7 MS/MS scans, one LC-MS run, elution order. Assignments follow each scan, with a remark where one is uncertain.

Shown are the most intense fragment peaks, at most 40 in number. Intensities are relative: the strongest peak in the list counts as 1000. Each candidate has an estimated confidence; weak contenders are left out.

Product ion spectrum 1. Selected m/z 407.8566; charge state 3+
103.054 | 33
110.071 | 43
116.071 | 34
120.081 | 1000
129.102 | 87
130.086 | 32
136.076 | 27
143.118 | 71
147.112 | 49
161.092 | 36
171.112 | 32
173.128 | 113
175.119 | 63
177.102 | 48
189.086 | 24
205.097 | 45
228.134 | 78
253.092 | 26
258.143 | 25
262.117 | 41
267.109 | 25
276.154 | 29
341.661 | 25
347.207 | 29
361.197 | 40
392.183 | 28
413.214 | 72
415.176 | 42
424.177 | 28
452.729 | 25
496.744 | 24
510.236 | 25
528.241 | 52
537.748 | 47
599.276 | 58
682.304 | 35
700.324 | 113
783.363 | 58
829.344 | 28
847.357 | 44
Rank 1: FGGLM(+15.99)TADHEK (secure)
Explained intensity: 84% | Bond coverage: 10 of 10
Labelled peaks:
* 110.071 = immonium H
* 120.081 = immonium F
* 129.102 = y1-H2O
* 130.086 = y1-NH3
* 143.118 = GL-CO internal
* 147.112 = y1
* 171.112 = GL internal
* 177.102 = a2
* 205.097 = b2
* 228.134 = GGL internal
* 253.092 = DH internal
* 258.143 = y2-H2O
* 262.117 = b3
* 267.109 = HE internal
* 276.154 = y2
* 341.661 = y6-H2O++
* 392.183 = y7-CH4SO++
* 413.214 = y3
* 415.176 = y7-H2O++
* 424.177 = y7++
* 510.236 = y4-H2O
* 528.241 = y4
* 537.748 = y10++
* 599.276 = y5
* 682.304 = y6-H2O
* 700.324 = y6
* 783.363 = y7-CH4SO
* 829.344 = y7-H2O
* 847.357 = y7

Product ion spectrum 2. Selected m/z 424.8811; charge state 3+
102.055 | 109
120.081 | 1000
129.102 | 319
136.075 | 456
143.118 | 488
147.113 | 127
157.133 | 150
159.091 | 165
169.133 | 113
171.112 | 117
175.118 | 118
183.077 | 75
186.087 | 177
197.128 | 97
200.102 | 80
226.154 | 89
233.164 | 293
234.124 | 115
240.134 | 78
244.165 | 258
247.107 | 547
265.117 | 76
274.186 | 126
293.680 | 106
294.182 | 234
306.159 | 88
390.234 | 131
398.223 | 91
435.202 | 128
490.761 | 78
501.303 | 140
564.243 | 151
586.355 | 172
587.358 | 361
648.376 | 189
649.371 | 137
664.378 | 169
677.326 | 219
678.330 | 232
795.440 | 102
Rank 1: EYANFFEKPK (secure)
Explained intensity: 38% | Bond coverage: 6 of 9
Labelled peaks:
* 102.055 = a1
* 120.081 = immonium F
* 129.102 = y1-H2O
* 136.075 = immonium Y
* 147.113 = y1
* 226.154 = y2-H2O
* 244.165 = y2
* 265.117 = a2
* 398.223 = y6++
* 490.761 = y8++
* 501.303 = y4
* 648.376 = y5
* 795.440 = y6

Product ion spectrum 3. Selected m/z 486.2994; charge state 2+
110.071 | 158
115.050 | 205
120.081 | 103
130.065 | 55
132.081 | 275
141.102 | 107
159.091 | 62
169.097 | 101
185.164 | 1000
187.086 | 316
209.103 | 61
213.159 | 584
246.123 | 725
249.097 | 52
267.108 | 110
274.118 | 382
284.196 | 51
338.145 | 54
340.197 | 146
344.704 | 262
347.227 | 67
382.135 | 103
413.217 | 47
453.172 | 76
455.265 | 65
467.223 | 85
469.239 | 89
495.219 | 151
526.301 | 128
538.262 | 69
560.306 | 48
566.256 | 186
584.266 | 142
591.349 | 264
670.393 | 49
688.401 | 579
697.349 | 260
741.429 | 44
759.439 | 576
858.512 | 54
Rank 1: LVAPPFLSK (secure)
Explained intensity: 50% | Bond coverage: 5 of 8 | Source protein: Uncharacterized protein (AXG93_4456s1030, A0A176VSC7)
Labelled peaks:
* 120.081 = immonium F
* 141.102 = AP-CO internal
* 169.097 = AP internal
* 185.164 = a2
* 213.159 = b2
* 284.196 = b3
* 344.704 = y6++
* 347.227 = y3
* 413.217 = APPF internal
* 455.265 = PPFL internal
* 591.349 = y5
* 670.393 = y6-H2O
* 688.401 = y6
* 741.429 = y7-H2O
* 759.439 = y7
* 858.512 = y8
Another precursor seems to contribute: SWLDEHAL (2+), giving b2 274.118, y3 340.197, y4 469.239, y5 584.266, y6 697.349

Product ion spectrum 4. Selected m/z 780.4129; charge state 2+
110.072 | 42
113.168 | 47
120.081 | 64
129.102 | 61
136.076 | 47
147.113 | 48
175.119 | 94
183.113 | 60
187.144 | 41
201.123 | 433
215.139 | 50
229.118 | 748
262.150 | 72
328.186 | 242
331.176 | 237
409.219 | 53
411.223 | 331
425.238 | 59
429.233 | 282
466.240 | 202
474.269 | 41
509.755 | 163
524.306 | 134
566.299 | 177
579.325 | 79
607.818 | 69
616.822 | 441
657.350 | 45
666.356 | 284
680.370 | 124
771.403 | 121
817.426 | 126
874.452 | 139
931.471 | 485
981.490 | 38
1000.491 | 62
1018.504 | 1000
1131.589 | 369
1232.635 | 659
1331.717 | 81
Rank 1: DLVTLSGGHTLGFSR (secure)
Explained intensity: 91% | Bond coverage: 13 of 14 | Source protein: Peroxidase (AXG93_2956s1350, A0A176WD29)
Labelled peaks:
* 110.072 = immonium H
* 120.081 = immonium F
* 175.119 = y1
* 187.144 = TL-CO internal
* 201.123 = a2
* 215.139 = TL internal
* 229.118 = b2
* 262.150 = y2
* 328.186 = b3
* 409.219 = y3
* 411.223 = b4-H2O
* 429.233 = b4
* 466.240 = y4
* 509.755 = y10++
* 524.306 = b5-H2O
* 566.299 = y11++
* 579.325 = y5
* 607.818 = y12-H2O++
* 616.822 = y12++
* 657.350 = y13-H2O++
* 666.356 = y13++
* 680.370 = y6
* 771.403 = precursor-H2O++
* 817.426 = y7
* 874.452 = y8
* 931.471 = y9
* 981.490 = b10
* 1000.491 = y10-H2O
* 1018.504 = y10
* 1131.589 = y11
* 1232.635 = y12

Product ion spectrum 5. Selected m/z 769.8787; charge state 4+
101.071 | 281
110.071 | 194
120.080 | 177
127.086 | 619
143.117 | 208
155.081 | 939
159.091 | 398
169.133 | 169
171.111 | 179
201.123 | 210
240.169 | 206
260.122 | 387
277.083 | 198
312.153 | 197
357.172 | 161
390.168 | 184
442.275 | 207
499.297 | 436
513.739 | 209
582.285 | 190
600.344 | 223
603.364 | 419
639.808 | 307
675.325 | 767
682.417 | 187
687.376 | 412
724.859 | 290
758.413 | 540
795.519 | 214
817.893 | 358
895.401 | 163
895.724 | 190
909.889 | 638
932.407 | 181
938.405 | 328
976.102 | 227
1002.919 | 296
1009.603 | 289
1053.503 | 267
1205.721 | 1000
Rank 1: AVASHDTIM(+15.99)TLSSWATSSVEEVASTGPGIR (uncertain)
Labelled peaks:
* 110.071 = immonium H
* 143.117 = a2
* 159.091 = immonium W
* 171.111 = b2
* 260.122 = ATS internal
* 442.275 = y4
* 499.297 = y5
* 600.344 = y6
* 687.376 = y7
* 758.413 = y8

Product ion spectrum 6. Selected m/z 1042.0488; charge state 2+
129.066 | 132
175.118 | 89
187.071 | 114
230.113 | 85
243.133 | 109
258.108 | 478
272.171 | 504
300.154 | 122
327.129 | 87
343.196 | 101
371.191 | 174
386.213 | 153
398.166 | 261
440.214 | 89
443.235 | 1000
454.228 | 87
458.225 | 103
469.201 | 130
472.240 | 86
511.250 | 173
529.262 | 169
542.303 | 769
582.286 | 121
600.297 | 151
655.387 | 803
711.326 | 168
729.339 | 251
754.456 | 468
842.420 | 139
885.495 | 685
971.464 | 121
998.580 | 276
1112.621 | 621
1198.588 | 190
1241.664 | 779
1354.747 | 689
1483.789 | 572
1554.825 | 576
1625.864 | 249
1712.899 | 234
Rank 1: AGELSAAELENLMVIVGNPR (secure)
Explained intensity: 95% | Bond coverage: 18 of 19
Labelled peaks:
* 129.066 = b2
* 175.118 = y1
* 187.071 = GE internal
* 230.113 = a3
* 243.133 = EL internal
* 258.108 = b3
* 272.171 = y2
* 300.154 = GEL internal
* 343.196 = a4
* 371.191 = b4
* 386.213 = y3
* 440.214 = b5-H2O
* 443.235 = y4
* 458.225 = b5
* 511.250 = b6-H2O
* 529.262 = b6
* 542.303 = y5
* 582.286 = b7-H2O
* 600.297 = b7
* 655.387 = y6
* 711.326 = b8-H2O
* 729.339 = b8
* 754.456 = y7
* 842.420 = b9
* 885.495 = y8
* 971.464 = b10
* 998.580 = y9
* 1112.621 = y10
* 1198.588 = b12
* 1241.664 = y11
* 1354.747 = y12
* 1483.789 = y13
* 1554.825 = y14
* 1625.864 = y15
* 1712.899 = y16

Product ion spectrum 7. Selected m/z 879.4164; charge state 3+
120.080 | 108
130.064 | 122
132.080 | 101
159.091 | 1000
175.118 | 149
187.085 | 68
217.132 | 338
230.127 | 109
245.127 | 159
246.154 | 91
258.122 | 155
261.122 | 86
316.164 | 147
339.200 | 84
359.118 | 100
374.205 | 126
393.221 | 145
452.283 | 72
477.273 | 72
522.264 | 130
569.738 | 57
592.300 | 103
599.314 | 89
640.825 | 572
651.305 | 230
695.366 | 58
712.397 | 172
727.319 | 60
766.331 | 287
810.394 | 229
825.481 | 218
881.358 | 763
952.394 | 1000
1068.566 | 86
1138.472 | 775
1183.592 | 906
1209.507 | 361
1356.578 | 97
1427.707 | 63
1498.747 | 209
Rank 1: YPIPQLLQDDPFAWADDEEFAR (secure)
Explained intensity: 87% | Bond coverage: 18 of 21 | Source protein: Lipoxygenase (AXG93_4776s1140, A0A176VTJ9)
Labelled peaks:
* 120.080 = immonium F
* 159.091 = immonium W
* 175.118 = y1
* 217.132 = PF-CO internal
* 230.127 = AW-CO internal
* 245.127 = PF internal
* 246.154 = y2
* 258.122 = AW internal
* 261.122 = b2
* 316.164 = PFA internal
* 339.200 = IPQ internal
* 359.118 = QDD internal
* 374.205 = b3
* 393.221 = y3
* 452.283 = IPQL internal
* 522.264 = y4
* 569.738 = y9++
* 599.314 = b5
* 651.305 = y5
* 695.366 = b6-NH3
* 712.397 = b6
* 727.319 = y12++
* 766.331 = y6
* 825.481 = b7
* 881.358 = y7
* 952.394 = y8
* 1068.566 = b9
* 1138.472 = y9
* 1183.592 = b10
* 1209.507 = y10
* 1356.578 = y11
* 1427.707 = b12
* 1498.747 = b13

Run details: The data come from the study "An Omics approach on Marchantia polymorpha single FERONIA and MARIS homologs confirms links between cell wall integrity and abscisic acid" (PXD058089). Organism: Marchantia polymorpha. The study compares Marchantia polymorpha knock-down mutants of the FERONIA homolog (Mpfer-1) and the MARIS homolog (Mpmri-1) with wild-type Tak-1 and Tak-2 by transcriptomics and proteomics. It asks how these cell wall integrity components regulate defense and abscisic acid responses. Conditions of this sample: run type: fraction series; material: thallus with rhizoids; pooled conditions: Tak-1, Tak-2, Mpfer-1, Mpmri-1; extract: strong cation exchange fractionation; fraction: SCX fraction 8. Digestion was done with trypsin. Spectra were recorded on Q Exactive Plus using HCD fragmentation.